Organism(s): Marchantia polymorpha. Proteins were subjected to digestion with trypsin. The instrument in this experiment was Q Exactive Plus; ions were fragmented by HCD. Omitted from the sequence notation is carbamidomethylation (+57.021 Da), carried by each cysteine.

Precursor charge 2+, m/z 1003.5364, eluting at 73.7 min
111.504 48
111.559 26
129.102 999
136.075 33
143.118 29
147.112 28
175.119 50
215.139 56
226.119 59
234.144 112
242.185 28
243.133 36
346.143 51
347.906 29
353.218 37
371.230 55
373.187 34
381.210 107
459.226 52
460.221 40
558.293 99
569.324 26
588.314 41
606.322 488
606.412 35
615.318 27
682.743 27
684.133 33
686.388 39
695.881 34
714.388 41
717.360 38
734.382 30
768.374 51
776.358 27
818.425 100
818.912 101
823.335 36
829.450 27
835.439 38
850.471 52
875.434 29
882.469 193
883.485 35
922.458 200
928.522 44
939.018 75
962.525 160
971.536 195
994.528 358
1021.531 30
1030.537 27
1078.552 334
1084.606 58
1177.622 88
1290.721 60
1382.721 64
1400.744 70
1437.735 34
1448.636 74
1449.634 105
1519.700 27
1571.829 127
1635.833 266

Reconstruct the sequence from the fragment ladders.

The neutral mass is 2005.058 Da for the 2+ precursor at m/z 1003.5364.

y series, read from the C-terminus, beginning at water plus a proton (19.018):
y1 147.112: +128.094 = K
y2 234.144: +87.032 = S
y3 381.210: +147.066 = F
y(n) 606.322: +225.112 = a gap (could be P + Q, in either order)
y(n) 734.382: +128.060 = Q
y(n) 835.439: +101.057 = T
y(n) 922.458: +87.019 = S
y(n) 1021.531: +99.073 = V
y(n) 1078.552: +57.021 = G
y(n) 1177.622: +99.070 = V
y(n) 1290.721: +113.099 = L/I
End of the y ladder to MH+: 715.34 = a gap that this step does not resolve

b ions: N-terminus first, starting mass one proton (1.007):
b2 243.133: +242.126 = a gap (could be E + L/I, or K + N, in either order)
b3 371.230: +128.097 = K
b5 569.324: +198.094 = a gap (could be P + T, in either order)
b7 829.450: +260.126 = a gap (could be L/I + M(+15.99), or P + Y, in either order)
b8 928.522: +99.072 = V
b(n) 1084.606: +156.084 = a gap (could be R, or G + V, in either order)
b(n) 1400.744: +316.138 = a gap (could be C(+57.02) + R, in either order)

b 569.324 plus y 1290.721 differs from the neutral mass plus two protons by 147.03 = M(+15.99)

That gives {242.126}K{198.094}M[+15.9949]LVGVSTQ{225.112}FSK; these steps do not settle the rest. L is written for L/I.

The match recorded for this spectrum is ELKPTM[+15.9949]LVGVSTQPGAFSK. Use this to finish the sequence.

242.126 = EL (calculated 242.127)
198.094 = PT (calculated 198.100)
225.112 = PGA (calculated 225.111)
The peptide's calculated mass is 2005.055 Da.

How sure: firm
Labelled peaks:
ion	m/z
y1-H2O	129.102
y1	147.112
a2	215.139
internal-QP	226.119
y2	234.144
internal-LK	242.185
b2	243.133
internal-PTM[+15.9949]	346.143
b3-H2O	353.218
b3	371.230
internal-PGAF	373.187
y3	381.210
internal-PTM[+15.9949]L	459.226
internal-PGAFS	460.221
internal-PTM[+15.9949]LV	558.293
b5	569.324
y6-H2O	588.314
y6	606.322
internal-PTM[+15.9949]LVG	615.318
y7-NH3	717.360
y7	734.382
y16++	818.425
b7	829.450
y8	835.439
y17-CH4SO++	850.471
y17++	882.469
y9	922.458
b8	928.522
y18++	939.018
parent-CH4SO++	971.536
parent-H2O++	994.528
y10	1021.531
y11	1078.552
b10	1084.606
y12	1177.622
y13	1290.721
b13-H2O	1382.721
b13	1400.744
y14	1437.735
y16	1635.833